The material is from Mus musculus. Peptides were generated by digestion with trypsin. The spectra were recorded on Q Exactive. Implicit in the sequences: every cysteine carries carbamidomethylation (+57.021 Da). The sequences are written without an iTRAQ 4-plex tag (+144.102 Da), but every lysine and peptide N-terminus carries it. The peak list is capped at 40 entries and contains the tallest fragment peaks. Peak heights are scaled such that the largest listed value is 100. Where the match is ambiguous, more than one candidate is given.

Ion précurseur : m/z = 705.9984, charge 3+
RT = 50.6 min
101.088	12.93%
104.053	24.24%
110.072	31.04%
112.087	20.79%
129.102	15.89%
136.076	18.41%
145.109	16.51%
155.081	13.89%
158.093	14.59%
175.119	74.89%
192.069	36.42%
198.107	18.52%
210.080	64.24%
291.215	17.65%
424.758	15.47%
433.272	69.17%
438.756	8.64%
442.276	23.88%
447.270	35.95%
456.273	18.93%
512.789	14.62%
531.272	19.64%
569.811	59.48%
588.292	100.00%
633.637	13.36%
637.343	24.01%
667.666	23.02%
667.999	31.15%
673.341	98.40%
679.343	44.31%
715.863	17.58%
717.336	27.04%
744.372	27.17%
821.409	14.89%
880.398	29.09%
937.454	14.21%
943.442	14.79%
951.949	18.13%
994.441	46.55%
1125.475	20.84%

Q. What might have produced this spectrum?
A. RGS[Phospho]KGHMNYEGPGMAR - 99%

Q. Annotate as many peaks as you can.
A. imm(M) at 104.05; imm(H) at 110.07; imm(R-NH3) at 112.09; imm(Y) at 136.08; tag ion at 145.11; int(GP) at 155.08; y1-NH3 at 158.09; y1 at 175.12; b6-H3PO4++ at 447.27; b7-H3PO4++ at 512.79; y5 at 531.27; b8-H3PO4++ at 569.81; y6 at 588.29; p-H3PO4+++ at 673.34; b10-H3PO4++ at 715.86; y7 at 717.34; b11-H3PO4++ at 744.37; b13-H3PO4++ at 821.41; y8 at 880.40; y9 at 994.44; y10 at 1125.48

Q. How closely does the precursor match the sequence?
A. Calculated m/z 705.9988 implies an error of -0.6 ppm.

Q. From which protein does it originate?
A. Serine/threonine-protein kinase WNK1 (Wnk1, P83741), residues 2263 to 2278.

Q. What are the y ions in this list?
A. y1, y5, y6, y7, y8, y9 and y10.

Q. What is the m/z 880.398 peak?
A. For m/z 880.398, the assignment is y8: the last 8 residues (YEGPGMAR), charge 1+.